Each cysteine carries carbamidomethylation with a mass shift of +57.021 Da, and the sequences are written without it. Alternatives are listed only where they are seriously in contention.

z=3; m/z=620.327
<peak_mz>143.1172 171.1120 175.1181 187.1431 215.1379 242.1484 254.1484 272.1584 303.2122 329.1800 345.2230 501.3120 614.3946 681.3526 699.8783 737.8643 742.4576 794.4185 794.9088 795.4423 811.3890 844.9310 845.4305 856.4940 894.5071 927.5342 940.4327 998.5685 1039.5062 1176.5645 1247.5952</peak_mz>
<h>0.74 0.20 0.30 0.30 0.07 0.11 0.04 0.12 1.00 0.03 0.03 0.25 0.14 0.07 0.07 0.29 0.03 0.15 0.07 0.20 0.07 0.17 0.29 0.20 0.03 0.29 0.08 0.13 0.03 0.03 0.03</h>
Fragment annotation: 175.1181 = y1 +R; 303.2122 = y2 +K; 811.3890 = y6; 940.4327 = y7 +E; 1039.5062 = y8 +V; 1176.5645 = y9 +H; 1247.5952 = y10 +A; 737.8643 = y12++ +NI; 844.9310 = y14++ +TI; 171.1120 = b2 +GI; 272.1584 = b3 +T; 254.1484 = b3-H2O; 143.1172 = a2; 187.1431 = internal IT-CO; 215.1379 = internal IT; 329.1800 = internal TIN; 845.4305 = y14++ M+1
First choice: GITINIAHVEYETDKR
Confidence: 99%
PTMs: none | Formula: C81H131N23O27 | Share of listed intensity explained: 68% | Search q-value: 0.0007 | Residues whose order the peaks leave open: G1-I2, N5-I6, Y11-D14

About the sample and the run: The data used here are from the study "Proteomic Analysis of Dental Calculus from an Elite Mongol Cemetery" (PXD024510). Cleaved with trypsin. What were the spectra measured on? Q Exactive.